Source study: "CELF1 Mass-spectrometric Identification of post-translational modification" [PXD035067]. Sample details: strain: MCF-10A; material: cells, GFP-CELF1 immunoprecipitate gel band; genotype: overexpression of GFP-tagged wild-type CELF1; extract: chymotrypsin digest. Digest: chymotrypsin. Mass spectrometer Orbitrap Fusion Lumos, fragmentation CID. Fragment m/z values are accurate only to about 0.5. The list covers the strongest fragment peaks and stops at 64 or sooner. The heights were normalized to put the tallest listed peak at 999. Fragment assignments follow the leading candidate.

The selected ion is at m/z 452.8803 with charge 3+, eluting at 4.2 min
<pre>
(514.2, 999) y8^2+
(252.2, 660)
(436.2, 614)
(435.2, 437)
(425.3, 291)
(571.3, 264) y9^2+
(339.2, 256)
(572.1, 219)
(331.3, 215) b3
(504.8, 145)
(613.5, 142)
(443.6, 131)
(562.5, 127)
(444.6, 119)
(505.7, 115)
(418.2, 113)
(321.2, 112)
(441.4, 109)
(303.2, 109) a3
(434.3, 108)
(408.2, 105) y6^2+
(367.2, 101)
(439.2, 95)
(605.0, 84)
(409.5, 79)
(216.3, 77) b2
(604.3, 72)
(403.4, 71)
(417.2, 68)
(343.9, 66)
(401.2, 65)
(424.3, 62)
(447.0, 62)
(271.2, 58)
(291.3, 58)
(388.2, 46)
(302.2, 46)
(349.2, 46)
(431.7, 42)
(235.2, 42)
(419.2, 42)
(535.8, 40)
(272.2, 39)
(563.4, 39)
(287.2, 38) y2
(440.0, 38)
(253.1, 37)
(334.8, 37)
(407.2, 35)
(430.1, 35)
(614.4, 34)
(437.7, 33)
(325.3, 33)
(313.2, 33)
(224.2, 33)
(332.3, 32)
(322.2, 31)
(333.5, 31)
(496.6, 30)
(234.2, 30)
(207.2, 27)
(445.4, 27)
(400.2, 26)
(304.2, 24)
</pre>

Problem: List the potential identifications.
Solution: SKDPNEKRDHM (confidence 0.99)

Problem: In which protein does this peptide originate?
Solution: Green fluorescent protein (GFP, P42212, Aequorea victoria), residues 208 to 218.